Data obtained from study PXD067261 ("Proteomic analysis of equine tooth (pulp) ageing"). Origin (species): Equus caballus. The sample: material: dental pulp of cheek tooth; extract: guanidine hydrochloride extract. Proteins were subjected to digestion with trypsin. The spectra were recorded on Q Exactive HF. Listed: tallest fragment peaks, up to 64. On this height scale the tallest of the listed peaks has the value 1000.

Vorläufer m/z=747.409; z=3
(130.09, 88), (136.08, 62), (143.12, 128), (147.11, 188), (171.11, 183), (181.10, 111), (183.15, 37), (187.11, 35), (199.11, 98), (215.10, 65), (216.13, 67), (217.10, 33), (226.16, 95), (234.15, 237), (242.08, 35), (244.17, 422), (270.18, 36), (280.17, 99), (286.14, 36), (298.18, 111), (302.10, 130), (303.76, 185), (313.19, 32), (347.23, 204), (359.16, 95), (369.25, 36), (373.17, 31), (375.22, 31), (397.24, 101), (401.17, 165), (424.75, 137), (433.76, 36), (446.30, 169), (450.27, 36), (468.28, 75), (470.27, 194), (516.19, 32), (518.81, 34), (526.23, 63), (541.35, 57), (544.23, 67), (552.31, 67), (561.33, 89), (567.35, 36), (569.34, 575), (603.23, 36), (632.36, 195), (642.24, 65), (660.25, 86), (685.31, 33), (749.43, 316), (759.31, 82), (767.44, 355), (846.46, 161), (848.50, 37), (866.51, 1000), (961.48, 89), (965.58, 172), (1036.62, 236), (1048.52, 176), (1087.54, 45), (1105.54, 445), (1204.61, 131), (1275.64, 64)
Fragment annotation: y1 at 147.11, y2 at 234.15, y3 at 347.23, y4 at 446.30, y5 at 561.33, y6 at 632.36, y8 at 846.46, y9 at 961.48, y10 at 1048.52, y11 at 1105.54, y12 at 1204.61, y13 at 1275.64, b4 at 470.27, b5 at 569.34, b7 at 767.44, b8 at 866.51, b8++ at 433.76, b9 at 965.58, b10 at 1036.62, b10++ at 518.81, y1-NH3 at 130.09, y2-H2O at 216.13, y11-H2O at 1087.54, b5-NH3 at 552.31, b7-H2O at 749.43, b7-H2O++ at 375.22, b8-H2O at 848.50, b8-H2O++ at 424.75, a5 at 541.35, internal VA-CO at 143.12, internal VA at 171.11, internal PT-H2O at 181.10, internal DV-CO at 187.11, internal PT at 199.11, internal DV at 215.10, internal VVA at 270.18, internal VPT-H2O at 280.17, internal VDA at 286.14, internal VPT at 298.18, internal DAD at 302.10, internal NVV at 313.19, internal VGSD at 359.16, internal VVAV at 369.25, internal VVPT at 397.24, internal DVDA at 401.17, internal PTVVA at 468.28, internal PTVVAV at 567.35
Peptide: KQNVVPTVVAVGSDVDADVLSK (99%)
Modified residues: none
Chemical formula: C97H166N26O34
Calculated monoisotopic mass: 2239.2060 Da
Matched intensity: 84%
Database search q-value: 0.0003
Protein match: Collagen alpha-2(VI) chain (COL6A2, A0A9L0T114)
Taxon: Equus caballus
Precursor neutral mass: 2239.205 Da